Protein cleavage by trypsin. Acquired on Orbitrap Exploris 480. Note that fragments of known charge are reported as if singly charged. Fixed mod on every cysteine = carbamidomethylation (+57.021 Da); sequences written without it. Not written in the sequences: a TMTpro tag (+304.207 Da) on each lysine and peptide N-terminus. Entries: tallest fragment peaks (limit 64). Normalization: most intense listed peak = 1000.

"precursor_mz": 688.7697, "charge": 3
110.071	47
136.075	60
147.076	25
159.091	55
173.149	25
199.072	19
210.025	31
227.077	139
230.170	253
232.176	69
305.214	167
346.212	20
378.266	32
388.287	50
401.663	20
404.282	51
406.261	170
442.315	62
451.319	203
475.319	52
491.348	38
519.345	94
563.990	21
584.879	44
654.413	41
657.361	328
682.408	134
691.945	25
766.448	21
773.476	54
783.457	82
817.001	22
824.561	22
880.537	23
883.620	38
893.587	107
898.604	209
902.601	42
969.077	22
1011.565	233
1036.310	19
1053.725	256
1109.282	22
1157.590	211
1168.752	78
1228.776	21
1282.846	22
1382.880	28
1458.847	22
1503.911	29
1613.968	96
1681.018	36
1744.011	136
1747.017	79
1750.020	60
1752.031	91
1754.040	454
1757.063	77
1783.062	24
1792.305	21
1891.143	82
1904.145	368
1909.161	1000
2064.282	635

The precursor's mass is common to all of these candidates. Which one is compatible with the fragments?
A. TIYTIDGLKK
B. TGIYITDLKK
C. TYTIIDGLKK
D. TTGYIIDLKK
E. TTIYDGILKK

Answer: A

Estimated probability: 99%
Identified fragments: 136.075 [immonium Y], 305.214 [tag ion], 378.266 [a1+], 406.261 [b1+], 442.315 [y2++], 451.319 [y1+], 491.348 [a2+], 519.345 [b2+], 584.879 [y5++], 654.413 [a3+], 682.408 [b3+], 691.945 [y7++], 773.476 [y8++], 783.457 [b4+], 883.620 [y2+], 1011.565 [b6+], 1053.725 [y4+], 1168.752 [y5+], 1382.880 [y7+], 1613.968 [b9+], 2064.282 [p+]